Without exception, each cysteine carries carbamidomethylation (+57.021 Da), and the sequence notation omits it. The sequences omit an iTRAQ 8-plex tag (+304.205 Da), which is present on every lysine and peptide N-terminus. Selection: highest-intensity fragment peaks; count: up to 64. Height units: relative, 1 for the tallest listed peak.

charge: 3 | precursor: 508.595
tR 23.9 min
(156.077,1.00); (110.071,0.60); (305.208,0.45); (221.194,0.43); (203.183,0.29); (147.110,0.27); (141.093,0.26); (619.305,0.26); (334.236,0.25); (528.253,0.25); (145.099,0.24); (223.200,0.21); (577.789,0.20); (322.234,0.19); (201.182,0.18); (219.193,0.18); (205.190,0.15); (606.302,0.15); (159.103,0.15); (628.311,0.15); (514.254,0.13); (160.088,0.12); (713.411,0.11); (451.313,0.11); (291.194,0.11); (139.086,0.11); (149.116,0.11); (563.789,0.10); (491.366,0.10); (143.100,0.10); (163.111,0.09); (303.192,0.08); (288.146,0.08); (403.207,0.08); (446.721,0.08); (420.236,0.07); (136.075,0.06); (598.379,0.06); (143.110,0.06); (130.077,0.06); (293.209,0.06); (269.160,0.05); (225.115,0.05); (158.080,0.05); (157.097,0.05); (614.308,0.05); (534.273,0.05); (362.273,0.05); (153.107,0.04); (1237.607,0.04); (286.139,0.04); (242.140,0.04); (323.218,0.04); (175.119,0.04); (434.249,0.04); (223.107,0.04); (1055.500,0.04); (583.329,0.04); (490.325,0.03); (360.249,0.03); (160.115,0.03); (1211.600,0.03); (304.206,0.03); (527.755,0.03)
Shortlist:
1. NDRDSYVTIH [0.99]
Modifications: only the fixed ones
Theoretical neutral mass: 1522.7683 Da
Cleavage: one end was not made by the enzyme
Order not shown by the fragments: N1-D2, R3-D4
Identified fragments: {"156.077": "y1", "269.160": "y2", "534.273": "b2", "403.207": "b4^2", "446.721": "b5^2", "1055.500": "b6", "528.253": "b6^2", "577.789": "b7^2", "628.311": "b8^2", "1237.607": "b8-18", "619.305": "b8-18^2", "110.071": "Imm-H", "136.075": "Imm-Y", "305.208": "tag ion"}

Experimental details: The sample is from Penaeus vannamei. Sample conditions: material: hepatopancreas; treatment: white spot syndrome virus infection; time: 12 h post infection. Protein digestion was performed with trypsin. The peptides were measured on Q Exactive HF.